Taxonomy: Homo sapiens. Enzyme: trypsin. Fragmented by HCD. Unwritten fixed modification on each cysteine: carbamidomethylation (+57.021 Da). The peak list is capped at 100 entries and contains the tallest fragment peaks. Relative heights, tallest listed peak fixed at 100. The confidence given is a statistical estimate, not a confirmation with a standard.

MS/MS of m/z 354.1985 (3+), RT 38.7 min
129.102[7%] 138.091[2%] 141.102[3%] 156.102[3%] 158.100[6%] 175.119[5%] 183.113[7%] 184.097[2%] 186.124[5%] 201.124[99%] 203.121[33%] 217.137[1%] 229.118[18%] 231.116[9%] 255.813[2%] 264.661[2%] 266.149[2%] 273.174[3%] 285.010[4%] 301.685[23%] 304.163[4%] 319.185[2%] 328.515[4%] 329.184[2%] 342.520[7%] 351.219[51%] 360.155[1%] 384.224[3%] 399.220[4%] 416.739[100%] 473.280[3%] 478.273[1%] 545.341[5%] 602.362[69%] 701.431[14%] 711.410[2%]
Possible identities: {"DLMVGKLER": "99%"}
PTMs: none
Formula: C45H81N13O14S
Mass error: -0.9 ppm
Bond coverage: 7 of 8
Protein: Protein LZIC (LZIC, Q8WZA0)
Organism: Homo sapiens
Order not shown by the fragments: K6-L7
Assignments: y1 at 175.119, y2 at 304.163, y4 at 545.341, y4 2+ at 273.174, y5 at 602.362, y5 2+ at 301.685, y6 at 701.431, y6 2+ at 351.219, y7 2+ at 416.739, y8 2+ at 473.280, b2 at 229.118, b3 at 360.155, y4-NH3 2+ at 264.661, a2 at 201.124, int(GK) at 186.124, int(MV-CO) at 203.121, int(MV) at 231.116